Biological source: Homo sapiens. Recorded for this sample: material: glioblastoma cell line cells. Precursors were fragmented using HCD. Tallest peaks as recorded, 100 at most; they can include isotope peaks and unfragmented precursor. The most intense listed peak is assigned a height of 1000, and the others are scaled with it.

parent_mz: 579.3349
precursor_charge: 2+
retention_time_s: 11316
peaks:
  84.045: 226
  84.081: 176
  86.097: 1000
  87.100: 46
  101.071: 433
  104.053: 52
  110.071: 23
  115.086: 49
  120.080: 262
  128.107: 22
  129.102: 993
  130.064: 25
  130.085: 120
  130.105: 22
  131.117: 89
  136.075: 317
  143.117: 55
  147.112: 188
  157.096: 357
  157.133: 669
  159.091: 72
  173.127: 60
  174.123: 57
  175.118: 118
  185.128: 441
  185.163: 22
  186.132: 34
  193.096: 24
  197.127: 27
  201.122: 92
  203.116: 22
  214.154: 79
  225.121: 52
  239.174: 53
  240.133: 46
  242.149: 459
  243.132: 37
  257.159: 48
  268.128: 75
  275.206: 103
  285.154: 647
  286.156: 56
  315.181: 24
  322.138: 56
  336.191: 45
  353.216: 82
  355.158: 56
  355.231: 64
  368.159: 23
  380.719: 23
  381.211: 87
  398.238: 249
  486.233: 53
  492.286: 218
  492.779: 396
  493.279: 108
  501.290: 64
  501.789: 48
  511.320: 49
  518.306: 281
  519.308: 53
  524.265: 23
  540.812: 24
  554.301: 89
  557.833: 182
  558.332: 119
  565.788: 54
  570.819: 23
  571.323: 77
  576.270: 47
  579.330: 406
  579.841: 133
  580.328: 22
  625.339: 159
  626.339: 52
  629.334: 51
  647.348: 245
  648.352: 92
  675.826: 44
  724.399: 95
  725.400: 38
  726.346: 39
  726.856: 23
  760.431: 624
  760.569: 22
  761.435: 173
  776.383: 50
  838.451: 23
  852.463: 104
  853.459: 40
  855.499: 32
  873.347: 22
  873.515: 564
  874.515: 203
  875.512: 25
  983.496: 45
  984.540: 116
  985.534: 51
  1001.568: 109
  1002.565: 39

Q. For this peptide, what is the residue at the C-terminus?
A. Lysine (K)

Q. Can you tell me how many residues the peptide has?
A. Length: 9 residues.

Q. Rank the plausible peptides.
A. {"(carb)-IQILEGWKK": "firm"}

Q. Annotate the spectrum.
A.
147.112: y1
275.206: y2
518.306: y4
647.348: y5
760.431: y6
380.719: y6++
873.515: y7
1001.568: y8
501.290: y8++
157.096: b1
285.154: b2
398.238: b3
511.320: b4
130.085: y1-NH3
629.334: y5-H2O
855.499: y7-H2O
984.540: y8-NH3
492.286: y8-H2O++
492.779: y8-NH3++
268.128: b2-NH3
381.211: b3-NH3
129.102: a1
257.159: a2
570.819: prec-NH3++
579.330: prec++
214.154: internal-QI-CO
225.121: internal-LE-H2O
242.149: internal-QI
243.132: internal-LE
315.181: internal-WK
355.231: internal-QIL
486.233: internal-LEGW
84.045: immonium E-H2O
84.081: immonium K-NH3
86.097: immonium L/I
101.071: immonium Q
159.091: immonium W
87.100: immonium L/I isotope
130.105: a1 isotope
286.156: b2 isotope
493.279: y8-NH3++ isotope
501.789: y8++ isotope
519.308: y4 isotope
648.352: y5 isotope
761.435: y6 isotope
874.515: y7 isotope
875.512: y7 2nd isotope
1002.565: y8 isotope

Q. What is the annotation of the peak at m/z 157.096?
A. m/z 157.096 = b1; the first residue (I), charge 1+.

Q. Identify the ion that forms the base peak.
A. m/z 86.097, ion immonium L/I, the immonium ion of leucine or isoleucine.

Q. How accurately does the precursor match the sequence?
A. m/z calculated: 579.3375. Resulting error: -4.5 ppm.

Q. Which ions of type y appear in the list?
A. y1, y2, y4, y5, y6, y7 and y8.